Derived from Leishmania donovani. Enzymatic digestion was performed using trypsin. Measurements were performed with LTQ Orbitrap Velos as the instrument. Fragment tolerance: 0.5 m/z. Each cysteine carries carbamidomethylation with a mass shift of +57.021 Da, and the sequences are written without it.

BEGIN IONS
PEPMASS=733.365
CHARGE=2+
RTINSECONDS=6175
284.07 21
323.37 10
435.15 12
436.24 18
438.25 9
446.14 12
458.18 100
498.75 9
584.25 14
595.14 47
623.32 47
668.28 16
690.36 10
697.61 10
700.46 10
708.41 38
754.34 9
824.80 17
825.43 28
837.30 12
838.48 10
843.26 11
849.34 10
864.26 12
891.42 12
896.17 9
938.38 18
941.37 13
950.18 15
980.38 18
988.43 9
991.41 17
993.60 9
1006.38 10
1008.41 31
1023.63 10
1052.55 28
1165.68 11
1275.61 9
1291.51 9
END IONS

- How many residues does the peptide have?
  The peptide has 12 residues.

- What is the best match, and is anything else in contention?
  WNLNTELHPADR
Match probability: 0.99
Could also be: n/a

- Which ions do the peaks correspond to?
  y4 458.18
y5 595.14
y6 708.41
y7 837.30
y8 938.38
y9 1052.55
y10 1165.68
b8 1008.41
b11 1291.51
y6-18 690.36
b2-17 284.07
b8-17 991.41